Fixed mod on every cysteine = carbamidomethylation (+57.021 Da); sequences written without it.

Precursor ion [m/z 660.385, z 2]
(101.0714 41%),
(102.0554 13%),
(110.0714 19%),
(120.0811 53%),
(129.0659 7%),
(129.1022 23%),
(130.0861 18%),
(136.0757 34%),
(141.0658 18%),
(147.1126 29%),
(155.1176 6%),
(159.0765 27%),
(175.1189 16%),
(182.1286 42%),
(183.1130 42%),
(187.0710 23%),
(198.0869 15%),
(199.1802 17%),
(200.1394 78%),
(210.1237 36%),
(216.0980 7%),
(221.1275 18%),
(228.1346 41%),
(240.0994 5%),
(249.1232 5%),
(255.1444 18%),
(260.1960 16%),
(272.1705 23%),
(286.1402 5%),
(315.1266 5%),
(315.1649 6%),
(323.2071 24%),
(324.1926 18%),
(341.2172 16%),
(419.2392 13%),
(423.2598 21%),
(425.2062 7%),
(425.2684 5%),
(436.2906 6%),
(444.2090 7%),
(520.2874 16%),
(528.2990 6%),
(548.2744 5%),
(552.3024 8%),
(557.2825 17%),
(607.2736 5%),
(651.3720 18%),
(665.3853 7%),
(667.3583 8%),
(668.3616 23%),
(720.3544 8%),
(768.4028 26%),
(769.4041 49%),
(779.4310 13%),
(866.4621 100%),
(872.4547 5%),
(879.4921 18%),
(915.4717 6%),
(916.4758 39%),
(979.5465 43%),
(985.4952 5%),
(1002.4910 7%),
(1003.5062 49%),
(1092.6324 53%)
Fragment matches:
a1 101.0714
immonium E 102.0554
y1-H2O 129.1022
y1-NH3 130.0861
immonium Y 136.0757
y1 147.1126
a2 200.1394
b2-H2O 210.1237
b2 228.1346
y2 260.1960
internal ISN 315.1649
b3-H2O 323.2071
b3-NH3 324.1926
b3 341.2172
y3 423.2598
b4-H2O 436.2906
internal SNLE 444.2090
y4 552.3024
precursor-H2O 2+ 651.3720
y5 665.3853
y6 779.4310
y7 866.4621
b8-H2O 879.4921
y8 979.5465
y9 1092.6324
Proposed peptide: QVLISNLEYLK
Conf.: secure
Competing matches: -
PTMs: none | Molecular formula: C61H102N14O18 | Bond coverage: 9 of 10
Likely co-fragmented peptide: GEQSFTFTFPR, charge 2, m/z 658.82; its peaks: y1 175.1189, b2 187.0710, y2 272.1705, y3 419.2392, y4 520.2874, y5 667.3583, y6 768.4028, y7 915.4717

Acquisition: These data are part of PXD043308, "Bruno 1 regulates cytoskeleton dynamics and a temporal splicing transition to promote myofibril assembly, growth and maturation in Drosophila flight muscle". The sample was obtained from Drosophila melanogaster. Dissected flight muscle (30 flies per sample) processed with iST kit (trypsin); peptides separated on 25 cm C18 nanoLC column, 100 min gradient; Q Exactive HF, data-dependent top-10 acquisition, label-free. Experimental condition: material: flight muscle. Proteins were proteolysed with trypsin. Instrument and fragmentation method: Q Exactive HF, HCD.